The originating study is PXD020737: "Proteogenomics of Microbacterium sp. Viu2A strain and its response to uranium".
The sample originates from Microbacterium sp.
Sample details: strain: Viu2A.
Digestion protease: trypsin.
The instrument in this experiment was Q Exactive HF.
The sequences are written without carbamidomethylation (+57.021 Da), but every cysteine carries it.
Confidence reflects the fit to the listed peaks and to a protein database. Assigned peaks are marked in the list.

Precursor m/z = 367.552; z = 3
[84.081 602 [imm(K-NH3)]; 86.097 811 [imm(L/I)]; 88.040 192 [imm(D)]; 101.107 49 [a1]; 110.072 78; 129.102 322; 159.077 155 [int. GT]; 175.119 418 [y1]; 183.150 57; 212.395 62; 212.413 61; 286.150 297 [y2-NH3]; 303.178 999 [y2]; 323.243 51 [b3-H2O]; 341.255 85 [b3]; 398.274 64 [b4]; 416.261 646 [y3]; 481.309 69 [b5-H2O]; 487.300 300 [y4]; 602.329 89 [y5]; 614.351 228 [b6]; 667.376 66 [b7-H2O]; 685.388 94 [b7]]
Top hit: KLVGTDALQR
How sure: very strong, 99%
Alternatives: none in contention
Molecular formula: C47H85N15O15 | Monoisotopic mass: 1099.6350 Da | Matched intensity: 90% | Residues whose order the peaks leave open: K1-V3